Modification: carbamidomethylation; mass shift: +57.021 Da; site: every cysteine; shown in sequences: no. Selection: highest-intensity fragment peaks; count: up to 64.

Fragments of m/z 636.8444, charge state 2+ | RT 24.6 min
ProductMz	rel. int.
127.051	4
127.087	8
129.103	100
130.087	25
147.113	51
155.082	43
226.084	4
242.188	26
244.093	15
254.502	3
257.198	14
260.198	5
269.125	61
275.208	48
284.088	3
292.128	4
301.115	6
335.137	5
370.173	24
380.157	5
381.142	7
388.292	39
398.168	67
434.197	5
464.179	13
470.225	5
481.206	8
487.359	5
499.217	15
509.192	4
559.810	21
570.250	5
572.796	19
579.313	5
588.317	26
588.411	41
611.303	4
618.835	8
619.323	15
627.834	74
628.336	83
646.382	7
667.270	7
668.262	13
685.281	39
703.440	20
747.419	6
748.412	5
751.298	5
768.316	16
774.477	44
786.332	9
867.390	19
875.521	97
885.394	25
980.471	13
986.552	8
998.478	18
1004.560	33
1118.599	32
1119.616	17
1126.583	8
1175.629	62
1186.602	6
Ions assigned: 147.113: y1 +K | 275.208: y2 +K | 388.292: y3 +L | 487.359: y4 +V | 588.411: y5 +T | 703.440: y6 +D | 774.477: y7 +A | 875.521: y8 +T | 1004.560: y9 +E | 1118.599: y10 +N | 559.810: y10^2+ | 1175.629: y11 +G | 588.317: y11^2+ | 155.082: b2 +PG | 269.125: b3 +N | 398.168: b4 +E | 499.217: b5 +T | 570.250: b6 +A | 685.281: b7 +D | 786.332: b8 +T | 885.394: b9 +V | 998.478: b10 +L | 1126.583: b11 +K | 129.103: y1-18 | 130.087: y1-17 | 257.198: y2-18 | 986.552: y9-18 | 579.313: y11-18^2+ | 380.157: b4-18 | 381.142: b4-17 | 481.206: b5-18 | 667.270: b7-18 | 668.262: b7-17 | 768.316: b8-18 | 867.390: b9-18 | 980.471: b10-18 | 127.087: a2 | 370.173: a4 | 627.834: parent-18^2+ | 628.336: parent-17^2+ | 226.084: int(NE-18) | 242.188: int(LK) | 244.093: int(NE) | 301.115: int(GNE)
Match: PGNETADTVLKK - 99%
Modifications: none; Elemental formula: C54H93N15O20; Error: +1.7 ppm

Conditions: The sample comes from Homo sapiens. Method used for fragmentation: HCD.